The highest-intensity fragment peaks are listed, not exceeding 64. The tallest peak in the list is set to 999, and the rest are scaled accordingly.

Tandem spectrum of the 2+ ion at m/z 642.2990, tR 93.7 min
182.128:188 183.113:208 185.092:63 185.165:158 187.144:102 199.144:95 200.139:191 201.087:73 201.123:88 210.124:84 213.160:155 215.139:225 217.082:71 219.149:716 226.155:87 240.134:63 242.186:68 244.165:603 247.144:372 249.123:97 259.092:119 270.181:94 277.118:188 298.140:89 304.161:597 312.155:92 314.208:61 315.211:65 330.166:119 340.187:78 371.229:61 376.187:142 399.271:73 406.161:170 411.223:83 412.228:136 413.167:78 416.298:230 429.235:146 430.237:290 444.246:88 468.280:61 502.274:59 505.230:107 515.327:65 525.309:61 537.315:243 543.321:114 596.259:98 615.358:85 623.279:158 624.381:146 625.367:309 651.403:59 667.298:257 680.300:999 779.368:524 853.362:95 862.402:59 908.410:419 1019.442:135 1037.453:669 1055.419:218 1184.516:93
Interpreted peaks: a2 = 219.149; b2 = 247.144; int(FE-CO) = 249.123; int(EE) = 259.092; int(FE) = 277.118; y2 = 304.161; b3 = 376.187; int(FEE) = 406.161; b4 = 505.230; y5 = 623.279; y6 = 680.300; y7 = 779.368; y8 = 908.410; y9-H2O = 1019.442; y9 = 1037.453; y10 = 1184.516
Candidate: VFEEVGGFDER
Estimated confidence: almost certain
Not ruled out: none found
From protein: Glycosyl transferase (CT2209, Q8KAF3)

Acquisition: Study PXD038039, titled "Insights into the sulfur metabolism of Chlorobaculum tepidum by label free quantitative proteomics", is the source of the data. Sample from Chlorobaculum tepidum TLS. Lysis in S-TRAP buffer, TCEP/IAA, S-TRAP digestion, C18 desalting; nanoLC (C18, 45 min gradient for globules, 180 min for cells) on Orbitrap Fusion Lumos, DDA, HCD. Experimental condition: material: whole cell lysate; time: 40 hours post incubation. The proteins were cleaved with trypsin. Fragmentation technique: HCD.